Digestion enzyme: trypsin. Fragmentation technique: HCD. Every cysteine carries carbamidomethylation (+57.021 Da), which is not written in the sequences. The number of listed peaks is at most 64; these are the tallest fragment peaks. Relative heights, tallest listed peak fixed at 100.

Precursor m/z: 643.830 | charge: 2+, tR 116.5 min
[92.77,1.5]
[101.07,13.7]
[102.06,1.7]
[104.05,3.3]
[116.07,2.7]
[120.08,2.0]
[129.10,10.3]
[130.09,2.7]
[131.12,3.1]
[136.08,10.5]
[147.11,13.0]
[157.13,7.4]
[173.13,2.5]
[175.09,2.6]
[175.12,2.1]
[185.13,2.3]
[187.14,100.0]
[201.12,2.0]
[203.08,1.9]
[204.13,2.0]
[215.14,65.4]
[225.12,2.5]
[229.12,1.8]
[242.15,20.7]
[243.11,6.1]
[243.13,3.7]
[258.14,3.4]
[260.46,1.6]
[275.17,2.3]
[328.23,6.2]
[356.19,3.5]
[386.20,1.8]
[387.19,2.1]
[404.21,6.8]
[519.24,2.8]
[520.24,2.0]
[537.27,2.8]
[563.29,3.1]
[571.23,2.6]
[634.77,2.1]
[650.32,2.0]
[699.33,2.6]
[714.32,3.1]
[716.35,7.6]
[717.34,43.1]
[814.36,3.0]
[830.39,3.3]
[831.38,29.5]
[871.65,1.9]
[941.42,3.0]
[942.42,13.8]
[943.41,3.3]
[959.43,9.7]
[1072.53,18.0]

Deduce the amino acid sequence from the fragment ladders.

Precursor neutral mass is 1285.645 Da (m/z 643.830, charge state 2+).

The y ladder begins at 19.018 (water plus a proton) and is read from the C-terminus:
y1 147.11: +128.09 = K
y2 275.17: +128.06 = Q
y3 404.21: +129.04 = maybe E
y4 519.24: +115.03 = D
y6 717.34: +198.10 = perhaps P + T (order unknown)
y7 831.38: +114.04 = N
y8 959.43: +128.05 = Q
y9 1072.53: +113.10 = L/I
Last y -> MH+ (whole peptide): 214.12 = perhaps L/I + T (order unknown)

Beginning at a proton (1.007), read the b ions from the N-terminus:
b2 215.14: +214.13 = perhaps L/I + T (order unknown)
b3 328.23: +113.09 = L/I

These singly charged ions give only part of the sequence: <214.13>LQN<198.10>D<129.04>QK. Any L could be I.

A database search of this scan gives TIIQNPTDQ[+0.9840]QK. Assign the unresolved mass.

214.13: TI, 214.132 by calculation
198.10: PT, 198.100 by calculation
129.04: Q[+0.9840], 129.043 by calculation
Its calculated mass is 1285.651 Da, and the precursor gives 1285.645.

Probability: 85%
Other contenders: TIIQNPTDQQ[+0.9840]K (prob. 15%)
Explained peaks, assuming the first:
- 101.07: imm Q
- 129.10: y1-H2O
- 130.09: y1-NH3
- 147.11: y1
- 187.14: a2
- 215.14: b2
- 242.15: internal IQ
- 243.11: internal QN
- 258.14: y2-NH3
- 275.17: y2
- 328.23: b3
- 356.19: internal IQN
- 386.20: y3-H2O
- 387.19: y3-NH3
- 404.21: y3
- 519.24: y4
- 571.23: internal PTDQ[+0.9840]Q
- 699.33: y6-H2O
- 717.34: y6
- 814.36: y7-NH3
- 831.38: y7
- 941.42: y8-H2O
- 942.42: y8-NH3
- 959.43: y8
- 1072.53: y9